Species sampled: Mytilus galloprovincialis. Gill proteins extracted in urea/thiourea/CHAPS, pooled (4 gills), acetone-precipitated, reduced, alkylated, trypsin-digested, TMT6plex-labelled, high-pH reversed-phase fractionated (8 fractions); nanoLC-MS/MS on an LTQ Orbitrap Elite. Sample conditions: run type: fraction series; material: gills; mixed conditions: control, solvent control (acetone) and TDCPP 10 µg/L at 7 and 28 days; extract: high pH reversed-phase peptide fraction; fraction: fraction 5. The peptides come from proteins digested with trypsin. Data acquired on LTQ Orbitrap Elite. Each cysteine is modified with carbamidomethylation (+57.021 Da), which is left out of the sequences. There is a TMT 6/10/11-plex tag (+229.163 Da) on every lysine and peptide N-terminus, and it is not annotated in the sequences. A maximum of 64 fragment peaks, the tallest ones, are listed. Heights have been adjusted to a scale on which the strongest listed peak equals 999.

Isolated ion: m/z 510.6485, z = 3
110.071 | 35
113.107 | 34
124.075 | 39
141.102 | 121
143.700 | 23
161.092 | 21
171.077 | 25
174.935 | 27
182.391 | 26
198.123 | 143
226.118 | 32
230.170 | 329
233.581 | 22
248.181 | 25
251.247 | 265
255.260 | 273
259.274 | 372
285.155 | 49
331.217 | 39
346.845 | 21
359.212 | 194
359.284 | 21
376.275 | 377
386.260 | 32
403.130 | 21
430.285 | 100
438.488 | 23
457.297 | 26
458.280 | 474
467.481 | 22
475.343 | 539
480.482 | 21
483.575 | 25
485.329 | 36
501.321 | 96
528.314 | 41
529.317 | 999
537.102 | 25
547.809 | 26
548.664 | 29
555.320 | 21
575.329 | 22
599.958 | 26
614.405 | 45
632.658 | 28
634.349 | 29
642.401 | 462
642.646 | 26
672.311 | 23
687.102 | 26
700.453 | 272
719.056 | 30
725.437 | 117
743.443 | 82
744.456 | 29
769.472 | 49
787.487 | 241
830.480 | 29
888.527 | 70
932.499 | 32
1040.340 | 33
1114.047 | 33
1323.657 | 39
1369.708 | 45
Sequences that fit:
1. EVALTSGS[Dehydrated]VVK	0.85
2. something unlisted	0.15
Calculated monoisotopic mass: 1528.9230 Da
Precursor mass error: +0.4 ppm
Cleavages seen: 8 of 10
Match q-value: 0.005
Neutral mass: 1528.924 Da
Interpreted peaks: {"376.275": "y1", "475.343": "y2", "700.453": "y5", "787.487": "y6", "888.527": "y7", "359.212": "b1", "458.280": "b2", "529.317": "b3", "642.401": "b4", "743.443": "b5", "830.480": "b6", "769.472": "y6-H2O", "528.314": "y9-NH3++", "725.437": "b5-H2O", "331.217": "a1", "430.285": "a2", "614.405": "a4", "226.118": "int. GS[Dehydrated]V", "230.170": "intact tag"}